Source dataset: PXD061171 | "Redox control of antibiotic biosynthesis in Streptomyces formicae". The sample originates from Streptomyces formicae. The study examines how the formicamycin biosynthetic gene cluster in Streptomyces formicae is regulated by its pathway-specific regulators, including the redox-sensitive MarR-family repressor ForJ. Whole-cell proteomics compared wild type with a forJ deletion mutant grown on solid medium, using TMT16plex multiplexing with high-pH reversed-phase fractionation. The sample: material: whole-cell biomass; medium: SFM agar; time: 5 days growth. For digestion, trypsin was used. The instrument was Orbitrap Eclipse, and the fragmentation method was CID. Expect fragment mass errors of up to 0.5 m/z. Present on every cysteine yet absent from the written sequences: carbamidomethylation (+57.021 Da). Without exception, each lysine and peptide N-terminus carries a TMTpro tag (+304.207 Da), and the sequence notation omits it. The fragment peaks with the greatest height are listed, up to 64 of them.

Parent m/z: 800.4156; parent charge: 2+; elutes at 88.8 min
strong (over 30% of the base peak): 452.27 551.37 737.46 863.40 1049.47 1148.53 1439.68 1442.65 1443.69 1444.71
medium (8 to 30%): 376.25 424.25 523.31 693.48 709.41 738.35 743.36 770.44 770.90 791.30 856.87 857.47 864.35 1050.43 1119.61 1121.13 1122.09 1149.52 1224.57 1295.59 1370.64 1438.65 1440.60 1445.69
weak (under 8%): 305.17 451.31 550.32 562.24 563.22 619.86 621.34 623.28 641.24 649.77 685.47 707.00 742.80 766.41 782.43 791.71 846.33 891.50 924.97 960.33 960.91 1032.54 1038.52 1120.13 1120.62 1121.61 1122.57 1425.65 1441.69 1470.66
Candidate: FVWPGFGENSR 99%
Monoisotopic mass: 1598.8166 Da
Precursor error: +0.0 ppm
Matched intensity: 53%
Bond coverage: 8 of 10
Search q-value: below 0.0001
Protein match: Phosphoenolpyruvate carboxykinase [GTP] (pckG, A0A291QF74)
Location: 524-534
Order not fixed by the main ion series: G7-E8, N9-S10
Peak identities: 376.25 [y3] | 424.25 [a1] | 452.27 [b1] | 523.31 [a2] | 551.37 [b2] | 562.24 [y5] | 709.41 [a3 or y6] | 737.46 [b3] | 738.35 [b3 iso1] | 766.41 [y7] | 791.30 [prec-H2O^2+] | 846.33 [y8-NH3] | 863.40 [y8] | 864.35 [y8 iso1] | 891.50 [b5] | 1032.54 [y9-NH3] | 1038.52 [b6] | 1049.47 [y9] | 1050.43 [y9 iso1] | 1148.53 [y10] | 1149.52 [y10 iso1] | 1224.57 [b8] | 1425.65 [b10]